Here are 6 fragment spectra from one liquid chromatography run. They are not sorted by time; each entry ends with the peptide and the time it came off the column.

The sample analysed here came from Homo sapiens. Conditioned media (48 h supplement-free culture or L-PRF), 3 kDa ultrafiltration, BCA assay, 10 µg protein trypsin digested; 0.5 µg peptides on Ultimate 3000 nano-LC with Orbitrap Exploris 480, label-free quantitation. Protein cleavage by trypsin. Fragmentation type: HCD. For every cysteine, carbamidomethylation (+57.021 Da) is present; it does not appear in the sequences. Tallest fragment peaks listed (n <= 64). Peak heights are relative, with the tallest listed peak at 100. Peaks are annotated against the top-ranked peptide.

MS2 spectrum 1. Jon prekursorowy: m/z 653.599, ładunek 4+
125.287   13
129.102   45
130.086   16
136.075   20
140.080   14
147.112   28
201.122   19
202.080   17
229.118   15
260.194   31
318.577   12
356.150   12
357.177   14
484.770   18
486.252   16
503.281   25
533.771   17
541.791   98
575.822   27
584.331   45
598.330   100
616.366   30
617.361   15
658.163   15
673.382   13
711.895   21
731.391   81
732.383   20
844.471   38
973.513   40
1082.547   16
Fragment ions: b11(2+) 598.330, b10(2+) 541.791, y6 731.391, y1-18 129.102, y8 973.513, y7 844.471, y2 260.194, y5 616.366, y1 147.112, y4 503.281, b13(2+) 711.895, int. LD-28 201.122, b9(2+) 484.770, int. NS 202.080, y1-17 130.086, y4-17 486.252, int. LD 229.118, int. DIQ 357.177
Hits:
1. KNFVASHIANILNSEELDIQDLK (secure)
tR = 113.8 min

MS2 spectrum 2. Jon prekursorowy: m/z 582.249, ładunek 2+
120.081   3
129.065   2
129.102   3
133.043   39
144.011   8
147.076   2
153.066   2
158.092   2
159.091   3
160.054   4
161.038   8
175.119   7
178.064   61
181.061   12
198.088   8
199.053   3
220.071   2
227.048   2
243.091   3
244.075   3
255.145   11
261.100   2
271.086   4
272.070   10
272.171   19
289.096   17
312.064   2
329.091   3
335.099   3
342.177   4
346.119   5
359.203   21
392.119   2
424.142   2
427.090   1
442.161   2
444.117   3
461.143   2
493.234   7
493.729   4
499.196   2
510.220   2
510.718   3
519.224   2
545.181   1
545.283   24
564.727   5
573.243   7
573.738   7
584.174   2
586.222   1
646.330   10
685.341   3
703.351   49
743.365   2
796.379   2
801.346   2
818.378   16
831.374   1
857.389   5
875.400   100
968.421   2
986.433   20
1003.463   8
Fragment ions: y8 875.400, y6 703.351, a1 133.043, y4 545.283, y3 359.203, y9-17 986.433, y2 272.171, b2 289.096, y7 818.378, y2-17 255.145, b2-17 272.070, y5 646.330, y9 1003.463, precursor-17(2+) 573.738, precursor-18(2+) 573.243, y1 175.119, y8-18 857.389, b3 346.119, b2-18 271.086, y3-17 342.177, imm W 159.091, b3-17 329.091, y6-18 685.341, b4-17 444.117, a2 261.100, b4 461.143, y7-17 801.346, y1-17 158.092
Hits:
1. CQGDGTWSPR (secure)
tR = 28.1 min

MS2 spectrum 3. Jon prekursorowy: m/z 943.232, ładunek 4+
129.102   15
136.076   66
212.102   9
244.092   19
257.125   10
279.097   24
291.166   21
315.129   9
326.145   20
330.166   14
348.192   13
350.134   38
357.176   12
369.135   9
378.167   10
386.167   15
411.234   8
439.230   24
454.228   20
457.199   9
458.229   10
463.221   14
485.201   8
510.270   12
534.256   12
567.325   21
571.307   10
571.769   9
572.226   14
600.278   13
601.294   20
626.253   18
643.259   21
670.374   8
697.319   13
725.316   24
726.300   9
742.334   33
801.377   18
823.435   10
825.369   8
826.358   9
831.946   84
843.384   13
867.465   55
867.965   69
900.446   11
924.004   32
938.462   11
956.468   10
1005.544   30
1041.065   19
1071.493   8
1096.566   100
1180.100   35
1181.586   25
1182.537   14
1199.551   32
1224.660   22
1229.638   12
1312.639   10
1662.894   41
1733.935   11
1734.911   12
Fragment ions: y10 1096.566, y15(2+) 831.946, y16(2+) isotope 867.965, imm Y 136.076, y16(2+) 867.465, y15 1662.894, int. YDA 350.134, y21(2+) 1180.100, b8 742.334, y17(2+) 924.004, b13 1199.551, y18(2+) 1005.544, int. PNNL 439.230, b8-17 725.316, int. YD 279.097, y11 1224.660, y3 291.166, int. PNNLK 567.325, y4 454.228, y5 601.294, int. PNN 326.145, y19(2+) 1041.065, int. NE 244.092, y7 801.377, y1-18 129.102, b4 386.167, b13-17 1182.537, b6 572.226, int. TLD 330.166, int. DAYL 463.221, int. AYL 348.192, b9 843.384, int. ADAV 357.176, y22(2+) 1229.638, y16 1733.935, y8 900.446, b10-18 938.462, y15-17(2+) 823.435, b14 1312.639, int. VYD 378.167, b10 956.468, b3 257.125, b5 457.199, int. ANE 315.129, b9-17 826.358, b4-17 369.135, int. PN 212.102, b9-18 825.369, b11 1071.493
Hits:
1. AANEADAVTLDAGLVYDAYLAPNNLKPVVAEFYGSK (secure)
tR = 154.7 min

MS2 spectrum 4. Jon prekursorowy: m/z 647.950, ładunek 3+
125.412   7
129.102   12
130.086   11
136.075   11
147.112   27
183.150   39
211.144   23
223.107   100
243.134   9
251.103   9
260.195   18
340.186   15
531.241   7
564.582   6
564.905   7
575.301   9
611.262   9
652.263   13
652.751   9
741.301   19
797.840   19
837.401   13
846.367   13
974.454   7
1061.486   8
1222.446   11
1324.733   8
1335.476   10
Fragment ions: a2 223.107, int. PL-28 183.150, y1 147.112, int. PL 211.144, y13(2+) 797.840, y12(2+) 741.301, y2 260.195, int. PLE 340.186, y7 837.401, y14(2+) 846.367, y1-18 129.102, y1-17 130.086, imm Y 136.075, b2 251.103, int. LE 243.134, y5 575.301, y10(2+) 611.262, y9 1061.486, y8 974.454, y9(2+) 531.241, y14(3+) 564.582
Hits:
1. SYPLEMCSHFDADEIK (secure)
tR = 79.7 min

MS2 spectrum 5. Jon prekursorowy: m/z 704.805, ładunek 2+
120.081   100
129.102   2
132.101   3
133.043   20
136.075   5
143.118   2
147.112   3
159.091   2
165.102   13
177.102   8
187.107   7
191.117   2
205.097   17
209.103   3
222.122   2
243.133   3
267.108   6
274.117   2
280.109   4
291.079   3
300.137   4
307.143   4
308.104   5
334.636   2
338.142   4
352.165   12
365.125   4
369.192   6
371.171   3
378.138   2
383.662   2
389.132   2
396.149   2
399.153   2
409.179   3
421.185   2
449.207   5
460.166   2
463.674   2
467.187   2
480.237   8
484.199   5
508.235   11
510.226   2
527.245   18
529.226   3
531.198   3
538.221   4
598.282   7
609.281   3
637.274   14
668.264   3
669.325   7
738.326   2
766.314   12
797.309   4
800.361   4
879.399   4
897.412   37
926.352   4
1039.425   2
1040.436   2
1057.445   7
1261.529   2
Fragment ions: imm F 120.081, y8 897.412, imm C(cam) 133.043, y4 527.245, b2 205.097, int. PMAAHE 637.274, b3 352.165, int. PMAAH 508.235, a2 177.102, y5 598.282, y9 1057.445, y6 669.325, int. HE 267.108, int. FC 308.104, y8(2+) 449.207, y8-18 879.399, y7 800.361, int. GFC 365.125, int. PMA 300.137, int. FC-28 280.109, int. AHE 338.142, int. AAHE 409.179, int. AH 209.103, y2-18 243.133, int. PMAA 371.171, y1 132.101, y9(2+) 529.226, int. HEE 396.149, y9-18 isotope 1040.436, int. AHEE 467.187, y9-18 1039.425, int. CPMA 460.166, y11 1261.529, int. CPM 389.132, int. HEE-18 378.138
Hits:
1. FGFCPMAAHEEI (secure)
tR = 92.5 min

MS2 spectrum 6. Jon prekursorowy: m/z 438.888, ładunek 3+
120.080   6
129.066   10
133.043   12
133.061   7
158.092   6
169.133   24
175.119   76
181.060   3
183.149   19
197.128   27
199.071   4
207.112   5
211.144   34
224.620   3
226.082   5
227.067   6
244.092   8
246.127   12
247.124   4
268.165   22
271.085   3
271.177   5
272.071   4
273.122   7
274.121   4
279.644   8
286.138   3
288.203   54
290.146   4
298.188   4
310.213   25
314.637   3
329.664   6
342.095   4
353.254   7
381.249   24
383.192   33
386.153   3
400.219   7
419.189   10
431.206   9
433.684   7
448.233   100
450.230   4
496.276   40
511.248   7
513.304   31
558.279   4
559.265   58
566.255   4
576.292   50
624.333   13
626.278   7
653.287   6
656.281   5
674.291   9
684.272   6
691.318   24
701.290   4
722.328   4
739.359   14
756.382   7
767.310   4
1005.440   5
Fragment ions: y3 448.233, y1 175.119, y4-17 559.265, y2 288.203, y4 576.292, b5 496.276, b2 211.144, int. PVAD 383.192, int. PV 197.128, b3 310.213, b4 381.249, y5 691.318, int. PV-28 169.133, int. PVA 268.165, a2 183.149, b7 739.359, b6 624.333, imm C(cam) 133.043, int. CI-28 246.127, y5-17 674.291, y3-17 431.206, int. DQ 244.092, int. PVADQ 511.248, int. PVADQD 626.278, a4 353.254, y1-17 158.092, y8 1005.440, y2-17 271.177, int. CI 274.121, y4-18 558.279, b7-17 722.328, y3(2+) 224.620, int. VAD 286.138
Hits:
1. LPVADQDQCIR (secure)
tR = 36.3 min